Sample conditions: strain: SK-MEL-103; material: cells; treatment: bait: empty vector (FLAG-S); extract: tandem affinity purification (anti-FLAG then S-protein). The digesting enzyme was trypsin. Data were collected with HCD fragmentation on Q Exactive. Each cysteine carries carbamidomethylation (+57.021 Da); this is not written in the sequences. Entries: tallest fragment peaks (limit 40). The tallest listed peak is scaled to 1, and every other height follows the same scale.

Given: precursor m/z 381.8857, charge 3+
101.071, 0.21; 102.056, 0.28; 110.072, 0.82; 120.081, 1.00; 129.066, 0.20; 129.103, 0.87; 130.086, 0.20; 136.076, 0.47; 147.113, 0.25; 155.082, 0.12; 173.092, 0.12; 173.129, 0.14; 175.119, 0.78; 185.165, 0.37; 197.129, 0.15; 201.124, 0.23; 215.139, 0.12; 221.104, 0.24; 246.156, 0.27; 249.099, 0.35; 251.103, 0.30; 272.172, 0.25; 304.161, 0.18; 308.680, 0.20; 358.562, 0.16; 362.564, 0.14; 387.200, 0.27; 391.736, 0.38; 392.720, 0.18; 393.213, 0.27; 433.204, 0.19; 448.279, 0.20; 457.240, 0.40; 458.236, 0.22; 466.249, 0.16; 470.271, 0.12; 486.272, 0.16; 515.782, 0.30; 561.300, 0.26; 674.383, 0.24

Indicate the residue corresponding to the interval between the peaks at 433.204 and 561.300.
Peak-to-peak difference 128.096; matches lysine (K), residue mass 128.095.

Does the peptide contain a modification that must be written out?
No modification to report.

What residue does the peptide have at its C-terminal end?
R = arginine.

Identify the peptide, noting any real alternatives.
LVEQLKEER
P(correct): 99%

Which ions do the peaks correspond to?
imm Q 101.071
imm E 102.056
y1 175.119
a2 185.165
y2 304.161
y6-H2O(2+) 392.720
y6-NH3(2+) 393.213
y3 433.204
y7-H2O(2+) 457.240
y7(2+) 466.249
y8(2+) 515.782
y4 561.300
y5 674.383

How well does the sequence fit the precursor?
Compared with the calculated m/z (381.8838), the error amounts to +5.0 ppm.

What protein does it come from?
Luc7-like protein 3 (LUC7L3, O95232), residues 161 to 169.

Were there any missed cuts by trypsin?
Missed cleavage count: 1; located after K6.